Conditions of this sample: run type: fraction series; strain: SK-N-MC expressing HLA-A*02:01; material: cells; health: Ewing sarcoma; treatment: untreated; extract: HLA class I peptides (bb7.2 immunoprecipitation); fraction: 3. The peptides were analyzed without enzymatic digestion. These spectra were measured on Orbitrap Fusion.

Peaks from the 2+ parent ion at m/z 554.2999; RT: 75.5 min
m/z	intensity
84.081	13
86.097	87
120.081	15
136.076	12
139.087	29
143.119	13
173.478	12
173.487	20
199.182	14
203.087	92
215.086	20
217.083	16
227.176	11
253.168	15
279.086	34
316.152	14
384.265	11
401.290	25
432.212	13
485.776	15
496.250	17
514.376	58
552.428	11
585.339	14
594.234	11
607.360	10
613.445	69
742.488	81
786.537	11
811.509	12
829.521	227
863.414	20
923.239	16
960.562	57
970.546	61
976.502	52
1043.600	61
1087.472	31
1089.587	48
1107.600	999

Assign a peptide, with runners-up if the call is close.
* M[Oxidation]MSEVIRIL | 0.95

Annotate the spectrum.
{"401.290": "y(3)", "514.376": "y(4)", "613.445": "y(5)", "742.488": "y(6)", "829.521": "y(7)", "960.562": "y(8)", "279.086": "b(2)", "594.234": "b(5)", "863.414": "b(7)", "432.212": "b(7)²⁺", "976.502": "b(8)", "227.176": "y(2)-H2O", "384.265": "y(3)-NH3", "811.509": "y(7)-H2O", "215.086": "b(2)-CH4SO", "1107.600": "parent", "316.152": "int. SEV", "86.097": "imm(L/I)"}

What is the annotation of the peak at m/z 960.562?
That's y(8) at m/z 960.562, in other words the last 8 residues (MSEVIRIL), charge 1+.